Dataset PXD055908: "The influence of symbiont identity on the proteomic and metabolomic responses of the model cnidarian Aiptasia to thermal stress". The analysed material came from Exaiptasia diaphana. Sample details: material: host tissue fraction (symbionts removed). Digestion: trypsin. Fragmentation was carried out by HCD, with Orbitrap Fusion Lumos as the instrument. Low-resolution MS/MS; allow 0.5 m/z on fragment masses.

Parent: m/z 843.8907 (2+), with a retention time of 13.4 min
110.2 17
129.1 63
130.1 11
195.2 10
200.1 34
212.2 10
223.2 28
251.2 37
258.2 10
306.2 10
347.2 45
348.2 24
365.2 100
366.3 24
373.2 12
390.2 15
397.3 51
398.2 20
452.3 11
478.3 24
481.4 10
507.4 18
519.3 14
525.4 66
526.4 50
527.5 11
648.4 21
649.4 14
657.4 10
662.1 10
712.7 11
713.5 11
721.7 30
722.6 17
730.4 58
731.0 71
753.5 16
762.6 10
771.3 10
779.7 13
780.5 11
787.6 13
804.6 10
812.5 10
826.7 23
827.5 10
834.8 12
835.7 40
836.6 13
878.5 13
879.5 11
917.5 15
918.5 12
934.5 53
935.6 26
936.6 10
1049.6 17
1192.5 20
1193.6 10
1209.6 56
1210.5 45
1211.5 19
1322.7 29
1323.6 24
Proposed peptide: NIHIC[Carbamidomethyl]DGTKEENEK - near certain, 99%
Mods: carbamidomethylation on C5 | Formula: C68H111N21O27S | Theoretical neutral mass: 1685.7679 Da | Precursor mass error: -0.6 ppm | Intensity explained: 53% | Bonds covered: 8 of 13 | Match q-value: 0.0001 | Precursor neutral mass: 1685.767 Da
Interpreted peaks: 365.2 is b3; 525.4 is y9++; 129.1 is y1-H2O; 730.4 is y12++; 1209.6 is y10; 934.5 is y8; 1210.5 is y10 isotope; 347.2 is b3-H2O; 200.1 is a2; 1322.7 is y11; 935.6 is y8 isotope; 478.3 is b4; 1323.6 is y11 isotope; 366.3 is b3 isotope; 648.4 is y5; 1192.5 is y10-NH3; 110.2 is H immonium; 1049.6 is y9; 753.5 is b6; 917.5 is y8-NH3; 390.2 is y3; 519.3 is y4; 662.1 is y11++; 1193.6 is y10-NH3 isotope; 258.2 is y2-H2O